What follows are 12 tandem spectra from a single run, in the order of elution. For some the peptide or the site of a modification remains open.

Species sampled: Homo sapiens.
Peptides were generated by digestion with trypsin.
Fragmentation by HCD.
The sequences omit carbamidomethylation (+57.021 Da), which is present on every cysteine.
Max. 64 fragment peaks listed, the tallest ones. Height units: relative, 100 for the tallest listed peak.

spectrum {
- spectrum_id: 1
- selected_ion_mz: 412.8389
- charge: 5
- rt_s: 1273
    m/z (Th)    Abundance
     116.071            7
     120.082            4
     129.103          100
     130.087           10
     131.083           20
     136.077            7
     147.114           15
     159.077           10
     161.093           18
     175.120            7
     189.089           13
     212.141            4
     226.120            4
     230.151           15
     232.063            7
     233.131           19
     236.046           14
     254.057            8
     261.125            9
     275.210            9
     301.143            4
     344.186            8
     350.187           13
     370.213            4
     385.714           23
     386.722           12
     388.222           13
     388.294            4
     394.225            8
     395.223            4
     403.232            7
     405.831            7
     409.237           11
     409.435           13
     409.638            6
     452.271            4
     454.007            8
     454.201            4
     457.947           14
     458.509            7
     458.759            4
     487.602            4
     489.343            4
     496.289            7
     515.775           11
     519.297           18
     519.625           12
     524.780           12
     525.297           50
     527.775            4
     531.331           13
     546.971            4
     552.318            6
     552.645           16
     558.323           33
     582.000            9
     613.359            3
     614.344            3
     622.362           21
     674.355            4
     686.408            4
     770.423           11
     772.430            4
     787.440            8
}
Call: TKSAVSDKQDRLNQTLKK
Confidence: 99%
Formula: C86H154N28O30; Calculated monoisotopic mass: 2059.1386 Da; Explained intensity: 48%; Cleavages seen: 11 of 17; From protein: Heat shock 70 kDa protein 4L (HSPA4L, O95757); Neutral mass: 2059.158 Da
Assignments:
147.114,y(1)
275.210,y(2)
388.294,y(3)
489.343,y(4)
622.362,y(10) 2+
686.408,y(11) 2+
457.947,y(11) 3+
496.289,y(12) 3+
787.440,y(13) 2+
525.297,y(13) 3+
558.323,y(14) 3+
582.000,y(15) 3+
230.151,b(2)
388.222,b(4)
129.103,y(1)-H2O
130.087,y(1)-NH3
613.359,y(10)-H2O 2+
212.141,b(2)-H2O
370.213,b(4)-H2O
409.237,p-H2O 5+
409.435,p-NH3 5+
409.638,p-NH3 5+ isotope

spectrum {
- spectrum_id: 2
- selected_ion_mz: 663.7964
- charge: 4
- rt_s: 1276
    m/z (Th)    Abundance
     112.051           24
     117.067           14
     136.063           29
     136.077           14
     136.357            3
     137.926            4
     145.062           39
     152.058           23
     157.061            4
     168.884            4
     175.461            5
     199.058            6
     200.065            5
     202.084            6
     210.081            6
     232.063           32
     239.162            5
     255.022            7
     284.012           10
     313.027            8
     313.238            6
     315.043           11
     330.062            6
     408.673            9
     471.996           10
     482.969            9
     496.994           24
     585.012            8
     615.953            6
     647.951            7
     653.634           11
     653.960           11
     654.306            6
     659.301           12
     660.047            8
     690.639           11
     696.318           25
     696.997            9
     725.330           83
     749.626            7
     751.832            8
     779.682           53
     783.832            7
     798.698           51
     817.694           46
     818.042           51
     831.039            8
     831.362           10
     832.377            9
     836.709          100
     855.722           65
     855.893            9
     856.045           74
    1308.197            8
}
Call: SGGGGYSQNRWGNNNRDNNNSNNR
Confidence: 90%
Formula: C102H154N44O41; Calculated monoisotopic mass: 2651.1318 Da; Explained intensity: 52%; Cleavages seen: 10 of 23; From protein: Heterogeneous nuclear ribonucleoprotein U-like protein 1 (HNRNPUL1, Q9BUJ2); Neutral mass: 2651.156 Da
Assignments:
832.377,y(7)
751.832,y(13) 2+
653.634,y(16) 3+
696.318,y(17) 3+
725.330,y(18) 3+
779.682,y(19) 3+
798.698,y(20) 3+
817.694,y(21) 3+
836.709,y(22) 3+
855.722,y(23) 3+
145.062,b(2)
202.084,b(3)
117.067,a(2)
659.301,p-H2O 4+
136.077,immonium Y

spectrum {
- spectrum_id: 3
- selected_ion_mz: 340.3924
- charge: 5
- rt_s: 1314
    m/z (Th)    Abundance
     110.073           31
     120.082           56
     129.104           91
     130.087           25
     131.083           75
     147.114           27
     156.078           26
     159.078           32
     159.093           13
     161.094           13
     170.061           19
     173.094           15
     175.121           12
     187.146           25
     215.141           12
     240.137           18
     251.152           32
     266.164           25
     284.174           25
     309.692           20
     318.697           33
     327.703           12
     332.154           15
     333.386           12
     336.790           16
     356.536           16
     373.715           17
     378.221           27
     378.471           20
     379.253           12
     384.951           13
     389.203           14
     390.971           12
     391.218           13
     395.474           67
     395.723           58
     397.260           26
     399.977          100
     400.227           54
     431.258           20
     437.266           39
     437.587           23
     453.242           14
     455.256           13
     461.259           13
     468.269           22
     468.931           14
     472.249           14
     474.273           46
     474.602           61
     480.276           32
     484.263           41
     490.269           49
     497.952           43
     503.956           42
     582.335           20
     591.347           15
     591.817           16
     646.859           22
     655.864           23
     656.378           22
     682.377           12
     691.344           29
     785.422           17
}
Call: TSAEKREIEEKLHK
Confidence: 99%
Formula: C72H124N22O25; Calculated monoisotopic mass: 1696.9108 Da; Explained intensity: 26%; Cleavages seen: 8 of 13; From protein: ADP-ribose pyrophosphatase, mitochondrial (NUDT9, Q9BW91); Neutral mass: 1696.926 Da
Assignments:
147.114,y(1)
284.174,y(2)
397.260,y(3)
327.703,y(5) 2+
591.347,y(9) 2+
437.266,y(10) 3+
480.276,y(11) 3+
503.956,y(12) 3+
129.104,y(1)-H2O
130.087,y(1)-NH3
266.164,y(2)-H2O
318.697,y(5)-H2O 2+
582.335,y(9)-H2O 2+
161.094,a(2)
336.790,p-H2O 5+
110.073,immonium H

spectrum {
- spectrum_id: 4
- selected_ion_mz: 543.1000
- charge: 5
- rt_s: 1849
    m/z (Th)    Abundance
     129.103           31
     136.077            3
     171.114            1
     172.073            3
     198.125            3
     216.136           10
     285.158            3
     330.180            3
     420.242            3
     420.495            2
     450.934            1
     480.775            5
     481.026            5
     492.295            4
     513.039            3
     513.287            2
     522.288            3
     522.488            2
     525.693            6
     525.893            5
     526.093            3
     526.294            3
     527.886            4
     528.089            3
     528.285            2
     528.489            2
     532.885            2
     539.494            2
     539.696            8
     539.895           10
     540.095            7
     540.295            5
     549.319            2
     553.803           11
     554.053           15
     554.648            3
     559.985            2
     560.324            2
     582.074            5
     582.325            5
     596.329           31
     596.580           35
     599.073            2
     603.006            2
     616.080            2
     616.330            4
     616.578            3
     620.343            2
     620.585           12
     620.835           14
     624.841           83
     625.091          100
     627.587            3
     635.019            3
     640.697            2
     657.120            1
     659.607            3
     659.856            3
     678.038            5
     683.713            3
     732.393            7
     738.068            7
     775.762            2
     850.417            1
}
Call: SKNGLYEIENGRPRNPAGRTGLVGR
Confidence: 90%
Formula: C114H191N41O36; Calculated monoisotopic mass: 2710.4375 Da; Explained intensity: 18%; Cleavages seen: 12 of 24; From protein: ADP-ribose pyrophosphatase, mitochondrial (NUDT9, Q9BW91); Neutral mass: 2710.464 Da
Assignments:
492.295,y(10) 2+
549.319,y(11) 2+
450.934,y(13) 3+
559.985,y(16) 3+
603.006,y(17) 3+
640.697,y(18) 3+
683.713,y(19) 3+
738.068,y(20) 3+
775.762,y(21) 3+
525.693,y(24) 5+
216.136,b(2)
330.180,b(3)
198.125,b(2)-H2O
539.494,p-H2O 5+
539.696,p-NH3 5+
136.077,immonium Y
525.893,y(24) 5+ isotope
526.093,y(24) 5+ 2nd isotope
526.294,y(24) 5+ 3rd isotope
539.895,p-NH3 5+ isotope
540.095,p-NH3 5+ 2nd isotope
540.295,p-NH3 5+ 3rd isotope
560.324,y(16) 3+ isotope

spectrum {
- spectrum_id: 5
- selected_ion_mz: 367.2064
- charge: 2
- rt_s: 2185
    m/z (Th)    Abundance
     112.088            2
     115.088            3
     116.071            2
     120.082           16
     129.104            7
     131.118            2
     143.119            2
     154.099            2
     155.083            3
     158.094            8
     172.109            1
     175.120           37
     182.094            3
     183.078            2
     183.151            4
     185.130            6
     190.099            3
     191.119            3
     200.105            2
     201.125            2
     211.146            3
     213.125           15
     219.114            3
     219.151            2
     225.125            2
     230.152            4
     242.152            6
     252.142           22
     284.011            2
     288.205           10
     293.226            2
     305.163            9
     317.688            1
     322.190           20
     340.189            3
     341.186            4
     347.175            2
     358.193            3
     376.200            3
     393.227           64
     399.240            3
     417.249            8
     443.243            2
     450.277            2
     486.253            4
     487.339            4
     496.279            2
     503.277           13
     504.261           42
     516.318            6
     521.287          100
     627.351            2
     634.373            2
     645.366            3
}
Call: [Acetyl]-GIQAFR
Confidence: 99%
Formula: C33H52N10O9; Calculated monoisotopic mass: 732.3919 Da; Explained intensity: 75%; Cleavages seen: 5 of 5; From protein: ADP-ribose pyrophosphatase, mitochondrial (NUDT9, Q9BW91); Neutral mass: 732.398 Da
Assignments:
175.120,y(1)
322.190,y(2)
393.227,y(3)
521.287,y(4)
634.373,y(5)
317.688,y(5) 2+
213.125,b(2)
341.186,b(3)
158.094,y(1)-NH3
305.163,y(2)-NH3
376.200,y(3)-NH3
503.277,y(4)-H2O
504.261,y(4)-NH3
185.130,a(2)
172.109,internal-QA-CO
191.119,internal-AF-CO
200.105,internal-QA
219.114,internal-AF
242.152,internal-IQ
347.175,internal-QAF
112.088,immonium R-NH3
120.082,immonium F

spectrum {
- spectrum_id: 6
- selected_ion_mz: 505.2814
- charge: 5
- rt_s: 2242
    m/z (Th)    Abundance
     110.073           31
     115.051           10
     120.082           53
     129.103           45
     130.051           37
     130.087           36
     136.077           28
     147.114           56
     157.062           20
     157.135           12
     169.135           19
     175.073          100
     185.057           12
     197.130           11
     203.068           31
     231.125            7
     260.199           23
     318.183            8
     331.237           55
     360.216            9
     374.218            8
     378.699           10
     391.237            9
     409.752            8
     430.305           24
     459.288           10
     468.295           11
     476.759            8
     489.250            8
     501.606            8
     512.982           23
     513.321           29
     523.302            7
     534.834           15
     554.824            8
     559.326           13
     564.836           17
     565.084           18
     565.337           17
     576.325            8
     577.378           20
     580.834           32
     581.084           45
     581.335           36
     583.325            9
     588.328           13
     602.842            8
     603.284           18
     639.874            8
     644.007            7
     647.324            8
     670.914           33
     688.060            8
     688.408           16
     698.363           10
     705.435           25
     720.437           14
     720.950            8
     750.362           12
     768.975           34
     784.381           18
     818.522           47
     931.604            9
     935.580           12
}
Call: DSSGNKIM[Oxidation]HPVSGKHILQFVAIK
Confidence: 99%
Formula: C112H184N32O32S; Calculated monoisotopic mass: 2521.3475 Da; Explained intensity: 59%; Cleavages seen: 13 of 22; From protein: ADP-ribose pyrophosphatase, mitochondrial (NUDT9, Q9BW91); Neutral mass: 2521.371 Da
Assignments:
147.114,y(1)
260.199,y(2)
331.237,y(3)
430.305,y(4)
577.378,y(5)
705.435,y(6)
818.522,y(7)
931.604,y(8)
534.834,y(9) 2+
670.914,y(12) 2+
720.437,y(13) 2+
768.975,y(14) 2+
512.982,y(14) 3+
203.068,b(2)
698.363,b(19) 3+
129.103,y(1)-H2O
130.087,y(1)-NH3
688.408,y(6)-NH3
185.057,b(2)-H2O
175.073,a(2)
169.135,internal-PV-CO
197.130,internal-PV
318.183,internal-FVA
110.073,immonium H
120.082,immonium F
513.321,y(14) 3+ isotope

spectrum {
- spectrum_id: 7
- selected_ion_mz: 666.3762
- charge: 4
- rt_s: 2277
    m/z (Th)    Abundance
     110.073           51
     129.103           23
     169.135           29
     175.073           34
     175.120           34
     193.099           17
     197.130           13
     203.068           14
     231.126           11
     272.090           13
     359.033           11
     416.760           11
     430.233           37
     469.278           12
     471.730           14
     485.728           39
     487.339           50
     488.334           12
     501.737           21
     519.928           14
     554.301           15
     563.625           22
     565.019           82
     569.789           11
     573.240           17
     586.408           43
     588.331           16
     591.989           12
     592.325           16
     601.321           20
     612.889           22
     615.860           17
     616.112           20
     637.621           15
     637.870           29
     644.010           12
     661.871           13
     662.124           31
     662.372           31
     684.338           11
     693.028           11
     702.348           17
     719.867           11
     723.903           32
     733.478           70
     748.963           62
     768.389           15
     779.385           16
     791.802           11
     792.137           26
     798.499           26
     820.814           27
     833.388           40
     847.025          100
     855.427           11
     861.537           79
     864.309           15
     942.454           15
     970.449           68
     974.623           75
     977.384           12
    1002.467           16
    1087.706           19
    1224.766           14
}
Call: DSSGNKIMHPVSGKHILQFVAIKR
Confidence: 99%
Formula: C118H196N36O32S; Calculated monoisotopic mass: 2661.4537 Da; Explained intensity: 79%; Cleavages seen: 16 of 23; From protein: ADP-ribose pyrophosphatase, mitochondrial (NUDT9, Q9BW91); Neutral mass: 2661.476 Da
Assignments:
175.120,y(1)
487.339,y(4)
586.408,y(5)
733.478,y(6)
861.537,y(7)
974.623,y(8)
1087.706,y(9)
1224.766,y(10)
612.889,y(10) 2+
748.963,y(13) 2+
798.499,y(14) 2+
847.025,y(15) 2+
565.019,y(15) 3+
791.802,y(21) 3+
820.814,y(22) 3+
615.860,y(22) 4+
637.621,y(23) 4+
203.068,b(2)
702.348,b(7)
833.388,b(8)
970.449,b(9)
485.728,b(9) 2+
719.867,b(14) 2+
563.625,b(16) 3+
601.321,b(17) 3+
644.010,b(18) 3+
693.028,b(19) 3+
272.090,b(3)-H2O
684.338,b(7)-H2O
779.385,b(15)-H2O 2+
175.073,a(2)
942.454,a(9)
661.871,p-H2O 4+
662.124,p-NH3 4+
169.135,internal-PV-CO
197.130,internal-PV
469.278,internal-PVSGK
110.073,immonium H
616.112,y(22) 4+ isotope
637.870,y(23) 4+ isotope
662.372,p-NH3 4+ isotope
792.137,y(21) 3+ isotope

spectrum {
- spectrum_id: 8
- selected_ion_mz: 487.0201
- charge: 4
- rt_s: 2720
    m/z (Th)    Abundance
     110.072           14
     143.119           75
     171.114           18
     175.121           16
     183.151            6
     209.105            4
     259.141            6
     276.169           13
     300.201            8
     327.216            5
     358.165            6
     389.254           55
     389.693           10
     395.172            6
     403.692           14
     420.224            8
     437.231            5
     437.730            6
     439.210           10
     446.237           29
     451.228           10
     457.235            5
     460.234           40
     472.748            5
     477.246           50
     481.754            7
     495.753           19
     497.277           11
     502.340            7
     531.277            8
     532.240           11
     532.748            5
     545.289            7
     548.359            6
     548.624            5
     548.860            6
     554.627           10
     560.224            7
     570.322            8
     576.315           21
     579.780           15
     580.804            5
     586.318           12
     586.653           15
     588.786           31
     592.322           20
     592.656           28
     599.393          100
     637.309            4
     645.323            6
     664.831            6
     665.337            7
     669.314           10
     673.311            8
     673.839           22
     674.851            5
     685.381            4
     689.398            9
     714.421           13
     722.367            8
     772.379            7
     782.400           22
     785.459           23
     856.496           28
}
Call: GLLGRWGPN[Deamidated]HAADPIITR
Confidence: 99%
Formula: C87H137N27O24; Calculated monoisotopic mass: 1944.0330 Da; Explained intensity: 54%; Cleavages seen: 11 of 17; From protein: ADP-ribose pyrophosphatase, mitochondrial (NUDT9, Q9BW91); Neutral mass: 1944.051 Da
Assignments:
175.121,y(1)
276.169,y(2)
389.254,y(3)
502.340,y(4)
599.393,y(5)
300.201,y(5) 2+
714.421,y(6)
785.459,y(7)
856.496,y(8)
497.277,y(9) 2+
554.627,y(15) 3+
592.322,y(16) 3+
171.114,b(2)
545.289,b(10) 2+
580.804,b(11) 2+
673.839,b(13) 2+
722.367,b(14) 2+
259.141,y(2)-NH3
664.831,b(13)-H2O 2+
143.119,a(2)
209.105,internal-HA
327.216,internal-LGR
395.172,internal-N[Deamidated]HAA
457.235,internal-GRWG
110.072,immonium H
592.656,y(16) 3+ isotope
665.337,b(13)-H2O 2+ isotope

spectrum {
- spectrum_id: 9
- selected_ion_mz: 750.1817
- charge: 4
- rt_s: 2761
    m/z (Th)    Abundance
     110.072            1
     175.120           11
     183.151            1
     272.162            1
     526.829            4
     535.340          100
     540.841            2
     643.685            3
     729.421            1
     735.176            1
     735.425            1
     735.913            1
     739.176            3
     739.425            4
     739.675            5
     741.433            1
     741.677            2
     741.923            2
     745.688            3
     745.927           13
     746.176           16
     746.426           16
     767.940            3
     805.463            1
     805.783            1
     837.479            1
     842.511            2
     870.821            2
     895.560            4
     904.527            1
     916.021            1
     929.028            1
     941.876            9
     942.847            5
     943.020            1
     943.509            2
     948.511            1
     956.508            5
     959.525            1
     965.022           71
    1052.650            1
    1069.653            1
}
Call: TGLVGRGLLGRWGPNHAADPIITRWKR
Confidence: 60%
Neutral mass: 2996.698 Da
Assignments:
175.120,y(1)
535.340,y(8) 2+
959.525,y(16) 2+
805.463,y(21) 3+
272.162,b(3)
540.841,b(11) 2+
767.940,b(15) 2+
965.022,b(19) 2+
643.685,b(19) 3+
941.876,b(26) 3+
729.421,y(5)-NH3
842.511,y(6)-NH3
1052.650,y(8)-NH3
526.829,y(8)-NH3 2+
956.508,b(19)-NH3 2+
745.927,p-NH3 4+
110.072,immonium H
746.176,p-NH3 4+ isotope
746.426,p-NH3 4+ 2nd isotope

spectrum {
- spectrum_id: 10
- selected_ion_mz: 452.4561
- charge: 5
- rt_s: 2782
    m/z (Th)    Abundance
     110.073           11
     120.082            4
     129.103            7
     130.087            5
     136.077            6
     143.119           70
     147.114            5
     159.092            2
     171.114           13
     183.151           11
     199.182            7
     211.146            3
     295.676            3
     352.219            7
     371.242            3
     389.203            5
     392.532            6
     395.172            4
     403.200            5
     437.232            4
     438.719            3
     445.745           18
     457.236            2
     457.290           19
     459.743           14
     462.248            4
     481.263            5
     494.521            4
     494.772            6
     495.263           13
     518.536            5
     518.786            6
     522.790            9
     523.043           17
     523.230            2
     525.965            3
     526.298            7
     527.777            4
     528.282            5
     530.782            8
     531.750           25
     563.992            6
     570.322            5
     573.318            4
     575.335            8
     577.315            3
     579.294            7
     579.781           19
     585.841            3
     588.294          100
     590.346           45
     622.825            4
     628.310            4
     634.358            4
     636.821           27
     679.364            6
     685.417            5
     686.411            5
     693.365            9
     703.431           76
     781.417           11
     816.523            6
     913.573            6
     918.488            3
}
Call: GLLGRWGPNHAADPIITRWK
Confidence: 90%
Formula: C104H160N32O25; Calculated monoisotopic mass: 2257.2232 Da; Explained intensity: 41%; Cleavages seen: 7 of 19; From protein: ADP-ribose pyrophosphatase, mitochondrial (NUDT9, Q9BW91); Neutral mass: 2257.244 Da
Assignments:
147.114,y(1)
590.346,y(4)
295.676,y(4) 2+
703.431,y(5)
352.219,y(5) 2+
816.523,y(6)
913.573,y(7)
457.290,y(7) 2+
585.841,y(10) 2+
171.114,b(2)
129.103,y(1)-H2O
130.087,y(1)-NH3
573.318,y(4)-NH3
685.417,y(5)-H2O
686.411,y(5)-NH3
143.119,a(2)
371.242,internal-ITR
395.172,internal-HAAD
457.236,internal-GRWG
110.073,immonium H
159.092,immonium W

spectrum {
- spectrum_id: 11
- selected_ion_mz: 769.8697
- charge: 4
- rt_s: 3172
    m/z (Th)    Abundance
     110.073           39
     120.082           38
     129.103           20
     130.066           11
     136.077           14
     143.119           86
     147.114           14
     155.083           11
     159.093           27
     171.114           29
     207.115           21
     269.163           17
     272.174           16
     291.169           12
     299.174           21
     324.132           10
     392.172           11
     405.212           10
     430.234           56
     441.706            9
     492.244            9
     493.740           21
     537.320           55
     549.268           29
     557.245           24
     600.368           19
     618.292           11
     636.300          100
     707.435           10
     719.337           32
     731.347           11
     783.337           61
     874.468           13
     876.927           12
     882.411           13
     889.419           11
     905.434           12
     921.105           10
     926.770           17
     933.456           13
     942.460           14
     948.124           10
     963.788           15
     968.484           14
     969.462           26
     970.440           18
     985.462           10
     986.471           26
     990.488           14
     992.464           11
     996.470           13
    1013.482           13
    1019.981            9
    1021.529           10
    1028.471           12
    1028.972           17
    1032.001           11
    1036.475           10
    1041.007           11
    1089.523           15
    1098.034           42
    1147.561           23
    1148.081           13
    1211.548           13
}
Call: GIQAFRNSFSSSWFHLNTNVM[Oxidation]SGSNGSK
Confidence: 99%
Formula: C133H198N40O43S; Calculated monoisotopic mass: 3075.4257 Da; Explained intensity: 63%; Cleavages seen: 17 of 27; From protein: ADP-ribose pyrophosphatase, mitochondrial (NUDT9, Q9BW91); Neutral mass: 3075.450 Da
Assignments:
147.114,y(1)
291.169,y(3)
405.212,y(4)
492.244,y(5)
549.268,y(6)
636.300,y(7)
783.337,y(8)
392.172,y(8) 2+
882.411,y(9)
441.706,y(9) 2+
1211.548,y(12)
731.347,y(14) 2+
1028.471,y(19) 2+
926.770,y(25) 3+
969.462,y(26) 3+
171.114,b(2)
299.174,b(3)
874.468,b(8)
1021.529,b(9)
876.927,b(15) 2+
990.488,b(17) 2+
1041.007,b(18) 2+
1098.034,b(19) 2+
1147.561,b(20) 2+
129.103,y(1)-H2O
618.292,y(7)-H2O
719.337,y(8)-CH4SO
996.470,y(19)-CH4SO 2+
1032.001,b(18)-H2O 2+
1089.523,b(19)-NH3 2+
143.119,a(2)
110.073,immonium H
120.082,immonium F
159.093,immonium W
1028.972,y(19) 2+ isotope

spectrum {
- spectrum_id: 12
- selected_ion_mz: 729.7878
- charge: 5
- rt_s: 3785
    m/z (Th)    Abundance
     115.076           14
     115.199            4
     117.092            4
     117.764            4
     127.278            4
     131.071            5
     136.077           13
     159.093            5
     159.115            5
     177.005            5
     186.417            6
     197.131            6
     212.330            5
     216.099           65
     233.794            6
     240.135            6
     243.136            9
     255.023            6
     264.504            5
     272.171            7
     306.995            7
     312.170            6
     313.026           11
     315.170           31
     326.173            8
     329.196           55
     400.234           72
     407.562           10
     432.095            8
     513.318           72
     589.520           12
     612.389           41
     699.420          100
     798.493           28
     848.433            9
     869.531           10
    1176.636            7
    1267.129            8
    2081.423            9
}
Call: SQVPNEKVGWLVEWQDYKPVEYTAVSVLAGPR
Confidence: 90%
Formula: C168H254N42O49; Calculated monoisotopic mass: 3643.8675 Da; Explained intensity: 76%; Cleavages seen: 10 of 31; From protein: ADP-ribose pyrophosphatase, mitochondrial (NUDT9, Q9BW91); Neutral mass: 3643.903 Da
Assignments:
272.171,y(2)
329.196,y(3)
400.234,y(4)
513.318,y(5)
612.389,y(6)
699.420,y(7)
798.493,y(8)
869.531,y(9)
216.099,b(2)
315.170,b(3)
312.170,y(3)-NH3
197.131,internal-VP
326.173,internal-PVE
136.077,immonium Y
159.093,immonium W